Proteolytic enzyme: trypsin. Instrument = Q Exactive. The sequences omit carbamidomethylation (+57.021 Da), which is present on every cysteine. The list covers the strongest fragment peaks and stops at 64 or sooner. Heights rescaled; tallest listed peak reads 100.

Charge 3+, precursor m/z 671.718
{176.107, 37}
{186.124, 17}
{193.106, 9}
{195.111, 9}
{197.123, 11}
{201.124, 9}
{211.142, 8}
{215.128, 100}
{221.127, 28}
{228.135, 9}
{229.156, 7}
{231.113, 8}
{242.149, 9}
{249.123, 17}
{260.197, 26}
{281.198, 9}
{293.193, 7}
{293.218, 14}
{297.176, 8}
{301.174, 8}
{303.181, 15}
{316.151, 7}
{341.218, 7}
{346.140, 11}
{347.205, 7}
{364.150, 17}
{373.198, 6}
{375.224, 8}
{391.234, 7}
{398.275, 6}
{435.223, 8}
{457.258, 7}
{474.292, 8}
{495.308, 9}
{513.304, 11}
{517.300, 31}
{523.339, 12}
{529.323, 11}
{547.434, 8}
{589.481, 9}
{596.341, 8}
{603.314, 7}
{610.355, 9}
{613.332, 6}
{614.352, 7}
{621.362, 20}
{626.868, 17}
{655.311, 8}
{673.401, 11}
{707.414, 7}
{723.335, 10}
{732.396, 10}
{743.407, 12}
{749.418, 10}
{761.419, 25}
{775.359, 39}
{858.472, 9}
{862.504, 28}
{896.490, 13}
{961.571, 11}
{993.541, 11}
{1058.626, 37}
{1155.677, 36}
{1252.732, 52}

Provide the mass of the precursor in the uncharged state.
Applying (m/z − 1.00728) × 3 yields 2012.132 Da.

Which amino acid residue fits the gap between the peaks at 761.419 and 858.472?
gap=97.053; residue=proline (P); residue mass=97.053

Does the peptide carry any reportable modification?
Nope.

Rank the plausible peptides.
1. FTDVGKLPPPVLQFVDLK (0.99)

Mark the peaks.
GK internal 186.124, PP internal 195.111, a2 221.127, b2-18 231.113, LQ internal 242.149, b2 249.123, y2 260.197, TDV internal 316.151, VLQ internal 341.218, b3-18 346.140, b3 364.150, y3 375.224, PPPV internal 391.234, VGKL internal 398.275, y4 474.292, y5 621.362, y11^2 626.868, y6-17 732.396, b7-18 743.407, y6 749.418, b7 761.419, b8 858.472, y7 862.504, y8 961.571, y9 1058.626, y10 1155.677, y11 1252.732

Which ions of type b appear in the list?
b2, b3, b7 and b8.